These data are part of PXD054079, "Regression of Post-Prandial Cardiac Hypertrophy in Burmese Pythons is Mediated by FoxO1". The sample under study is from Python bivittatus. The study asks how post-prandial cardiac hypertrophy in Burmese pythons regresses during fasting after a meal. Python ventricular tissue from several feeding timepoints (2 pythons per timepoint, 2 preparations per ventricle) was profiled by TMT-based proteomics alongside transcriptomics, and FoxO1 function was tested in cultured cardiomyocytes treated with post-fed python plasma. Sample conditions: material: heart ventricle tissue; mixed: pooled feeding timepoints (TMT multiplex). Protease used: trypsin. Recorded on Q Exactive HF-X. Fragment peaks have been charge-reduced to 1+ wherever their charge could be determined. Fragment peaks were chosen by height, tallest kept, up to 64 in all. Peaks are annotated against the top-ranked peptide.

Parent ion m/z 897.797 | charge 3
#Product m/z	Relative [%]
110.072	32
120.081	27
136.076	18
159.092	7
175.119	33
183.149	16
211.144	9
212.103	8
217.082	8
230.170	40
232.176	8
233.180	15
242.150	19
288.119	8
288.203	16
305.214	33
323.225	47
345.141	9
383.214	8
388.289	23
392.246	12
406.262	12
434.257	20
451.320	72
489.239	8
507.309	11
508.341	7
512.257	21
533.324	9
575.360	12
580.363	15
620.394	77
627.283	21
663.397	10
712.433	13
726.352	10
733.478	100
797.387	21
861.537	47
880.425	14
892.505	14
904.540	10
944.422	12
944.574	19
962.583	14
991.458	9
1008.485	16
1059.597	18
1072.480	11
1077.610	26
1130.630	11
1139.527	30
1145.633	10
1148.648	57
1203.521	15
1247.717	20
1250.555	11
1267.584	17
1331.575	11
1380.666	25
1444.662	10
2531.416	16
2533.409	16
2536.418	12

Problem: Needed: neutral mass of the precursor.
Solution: By the relation M = (m/z − 1.00728) × 3, M is 2690.369 Da.

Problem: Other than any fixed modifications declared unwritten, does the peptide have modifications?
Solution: Yes, this peptide has a TMTpro tag on the N-terminus and oxidation on M14.

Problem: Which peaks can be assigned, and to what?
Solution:
* 175.119 = y1
* 383.214 = y3
* 512.257 = y4
* 627.283 = y5
* 726.352 = y6
* 797.387 = y7
* 944.422 = y8
* 1072.480 = y9
* 1203.521 = y10
* 1331.575 = y11
* 1444.662 = y12
* 406.262 = b1
* 507.309 = b2
* 620.394 = b3
* 733.478 = b4
* 861.537 = b5
* 962.583 = b6
* 1077.610 = b7
* 1148.648 = b8
* 1247.717 = b9
* 880.425 = y8-CH4SO
* 1008.485 = y9-CH4SO
* 1139.527 = y10-CH4SO
* 1267.584 = y11-CH4SO
* 1380.666 = y12-CH4SO
* 944.574 = b6-H2O
* 1059.597 = b7-H2O
* 1130.630 = b8-H2O
* 217.082 = internal-TD
* 242.150 = internal-LQ
* 288.119 = internal-TDA
* 345.141 = internal-QTD
* 110.072 = Imm-H
* 305.214 = whole tag

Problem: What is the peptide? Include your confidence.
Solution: [TMTpro]-TTLLQTDAVLQMQM[Oxidation]AVDEAHR (99%)

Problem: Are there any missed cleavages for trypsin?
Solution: The peptide contains none.

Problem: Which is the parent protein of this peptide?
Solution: Probable E3 ubiquitin-protein ligase HERC4 isoform X1 (HERC4, A0A9F5MPY7), residues 666 to 686.

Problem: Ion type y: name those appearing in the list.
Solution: y1, y3, y4, y5, y6, y7, y8, y9, y10, y11 and y12.